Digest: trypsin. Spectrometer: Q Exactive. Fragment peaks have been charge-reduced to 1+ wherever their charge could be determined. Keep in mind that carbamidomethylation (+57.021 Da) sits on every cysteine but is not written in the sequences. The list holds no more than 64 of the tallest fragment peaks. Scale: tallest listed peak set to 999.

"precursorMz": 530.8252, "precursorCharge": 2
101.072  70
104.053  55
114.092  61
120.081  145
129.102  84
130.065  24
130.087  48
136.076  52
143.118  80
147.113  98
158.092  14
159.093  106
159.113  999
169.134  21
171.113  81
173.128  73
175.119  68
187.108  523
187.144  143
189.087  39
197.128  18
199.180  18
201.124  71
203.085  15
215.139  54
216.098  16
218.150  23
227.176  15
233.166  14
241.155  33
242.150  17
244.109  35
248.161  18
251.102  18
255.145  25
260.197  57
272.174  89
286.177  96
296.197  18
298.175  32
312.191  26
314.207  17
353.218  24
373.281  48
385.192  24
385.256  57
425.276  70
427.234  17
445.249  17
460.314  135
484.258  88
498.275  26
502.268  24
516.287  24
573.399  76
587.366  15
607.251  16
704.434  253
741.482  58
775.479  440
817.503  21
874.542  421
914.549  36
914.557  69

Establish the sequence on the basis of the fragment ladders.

Charge 2+ and m/z 530.8252 put the neutral mass of the precursor at 1059.636 Da.

y series, reading in from the C-terminus, initial value water plus a proton (19.018):
y1 147.113: +128.095 = K
y2 260.197: +113.084 = L/I
y3 373.281: +113.084 = L/I
y4 460.314: +87.033 = S
y5 573.399: +113.085 = L/I
y6 704.434: +131.035 = M
y7 775.479: +71.045 = A
y8 874.542: +99.063 = V
Subtract the last y ion from the whole peptide (MH+): 186.10 = a gap that may be S + V (this step gives no order)

Beginning at a proton (1.007), read the b ions from the N-terminus:
b2 187.108: +186.101 = a gap that may be S + V (this step gives no order)
b3 286.177: +99.069 = V
b(n) 914.549: +628.372 = a stretch that the mass alone does not identify
From the last b ion to the whole peptide (MH+ - H2O): 128.08 = K

Reading, N- to C-terminus: <186.101>VAMLSLLK (unresolved stretches are given as masses). L = Leu or Ile.

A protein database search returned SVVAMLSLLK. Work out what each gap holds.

186.101: SV, 186.100 by calculation
Whole peptide: calculated 1059.636 Da, measured 1059.636.

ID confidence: 99%
What each peak is: Imm-M = 104.053; y1-18 = 129.102; y1-17 = 130.087; internal VA-28 = 143.118; y1 = 147.113; a2 = 159.113; internal VA = 171.113; internal LS-28 = 173.128; b2 = 187.108; internal LL-28 = 199.180; internal LS = 201.124; internal AM = 203.085; internal LL = 227.176; y2 = 260.197; b3 = 286.177; internal LSL-18 = 296.197; internal LSL = 314.207; y3 = 373.281; internal MLSL = 445.249; y4 = 460.314; y5 = 573.399; y6 = 704.434; y7 = 775.479; y8 = 874.542; b9 = 914.549